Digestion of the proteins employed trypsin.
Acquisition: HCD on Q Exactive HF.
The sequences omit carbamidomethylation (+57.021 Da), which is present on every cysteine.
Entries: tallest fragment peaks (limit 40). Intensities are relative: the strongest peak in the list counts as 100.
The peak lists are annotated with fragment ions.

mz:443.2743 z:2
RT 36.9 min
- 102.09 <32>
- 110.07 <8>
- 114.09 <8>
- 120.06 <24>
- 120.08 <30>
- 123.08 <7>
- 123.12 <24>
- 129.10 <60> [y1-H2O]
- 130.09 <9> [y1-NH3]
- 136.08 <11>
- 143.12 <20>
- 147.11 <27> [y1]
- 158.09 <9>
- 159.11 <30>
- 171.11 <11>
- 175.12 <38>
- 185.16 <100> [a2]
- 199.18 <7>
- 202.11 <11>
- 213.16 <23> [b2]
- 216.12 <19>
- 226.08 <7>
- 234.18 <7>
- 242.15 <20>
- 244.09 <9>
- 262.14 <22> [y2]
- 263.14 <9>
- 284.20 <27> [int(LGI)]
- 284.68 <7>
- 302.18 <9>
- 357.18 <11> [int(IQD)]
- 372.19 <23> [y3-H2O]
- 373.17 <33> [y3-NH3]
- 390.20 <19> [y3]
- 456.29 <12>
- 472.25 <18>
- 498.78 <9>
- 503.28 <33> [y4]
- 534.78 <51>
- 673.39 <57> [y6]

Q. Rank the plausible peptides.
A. VLGIIQDK
Probability: 0.99

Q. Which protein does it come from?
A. phosphoribosylaminoimidazole carboxylase (PHATRDRAFT_56626, B7FS21), residues 121 to 128.

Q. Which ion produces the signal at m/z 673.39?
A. Peak m/z 673.39 -> y6: the last 6 residues (GIIQDK), charge 1+.

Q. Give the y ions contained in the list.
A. y1, y2, y3, y4 and y6.